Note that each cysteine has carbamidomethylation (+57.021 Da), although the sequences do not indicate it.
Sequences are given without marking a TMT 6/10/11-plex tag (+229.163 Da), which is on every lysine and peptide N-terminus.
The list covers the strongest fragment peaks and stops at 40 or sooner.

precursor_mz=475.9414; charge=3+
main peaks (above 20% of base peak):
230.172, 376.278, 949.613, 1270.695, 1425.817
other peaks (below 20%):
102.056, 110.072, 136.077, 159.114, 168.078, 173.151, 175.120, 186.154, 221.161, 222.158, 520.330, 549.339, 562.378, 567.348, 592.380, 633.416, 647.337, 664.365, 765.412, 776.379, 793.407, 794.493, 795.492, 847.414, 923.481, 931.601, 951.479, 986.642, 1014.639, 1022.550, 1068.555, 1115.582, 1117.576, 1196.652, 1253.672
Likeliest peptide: YRDEASVK
Confidence in the match: secure, 99%
Competing matches: none close
Calculated mass: 1424.8029 Da
Error: -0.4 ppm
Explained intensity: 52%
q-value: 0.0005
Protein: Pyruvate dehydrogenase E1 component subunit alpha (bkdA1, Q0JZ09)
Position in protein: 272-279
Precursor neutral mass: 1424.802 Da
Peak assignments: 376.28 is y1 | 562.38 is y3 | 633.42 is y4 | 549.34 is b2 | 664.37 is b3 | 793.41 is b4 | 951.48 is b6 | 647.34 is b3-NH3 | 776.38 is b4-NH3 | 847.41 is b5-NH3 | 765.41 is a4 | 923.48 is a6 | 1425.82 is precursor | 102.06 is imm E | 136.08 is imm Y | 230.17 is tag ion

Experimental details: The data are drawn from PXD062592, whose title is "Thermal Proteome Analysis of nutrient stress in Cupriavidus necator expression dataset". The sample was sourced from Cupriavidus necator H16. The sample was digested using trypsin. Acquisition instrument: Q Exactive. Processing: isotope clusters collapsed and converted to charge 1; other peaks left as measured.